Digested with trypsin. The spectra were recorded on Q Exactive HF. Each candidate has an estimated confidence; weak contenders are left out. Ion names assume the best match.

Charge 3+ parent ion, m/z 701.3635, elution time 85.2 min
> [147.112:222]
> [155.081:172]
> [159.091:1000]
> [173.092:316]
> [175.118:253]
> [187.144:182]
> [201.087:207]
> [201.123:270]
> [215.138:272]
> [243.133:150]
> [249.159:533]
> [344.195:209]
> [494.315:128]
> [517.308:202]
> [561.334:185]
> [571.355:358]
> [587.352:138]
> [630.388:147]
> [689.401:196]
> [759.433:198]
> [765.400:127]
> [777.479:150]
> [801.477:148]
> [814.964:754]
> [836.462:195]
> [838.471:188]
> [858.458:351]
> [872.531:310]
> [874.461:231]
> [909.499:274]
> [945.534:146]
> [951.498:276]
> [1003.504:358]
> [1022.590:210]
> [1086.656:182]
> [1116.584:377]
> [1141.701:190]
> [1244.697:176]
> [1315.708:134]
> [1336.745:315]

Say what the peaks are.
- 159.091: immonium W
- 1116.584: y9
- 1003.504: y8
- 858.458: y15^2
- 173.092: a2
- 951.498: y16^2
- 215.138: TL internal
- 175.118: y1
- 874.461: y7
- 201.087: b2
- 517.308: y4
- 759.433: y6
- 187.144: TL-CO internal
- 243.133: EL internal
- 630.388: y5
- 1315.708: y11

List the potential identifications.
AEWSAELAKIEDEIQTLR - 99%

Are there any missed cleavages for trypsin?
Yes, 1; the enzyme did not cut after K9.

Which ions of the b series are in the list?
b2.

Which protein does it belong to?
Tumor protein D54 (A0A7M7QHS8), residues 165 to 182; it is shared, with other genes numbering 5.

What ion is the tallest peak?
At m/z 159.091: immonium W, corresponding to the immonium ion of tryptophan.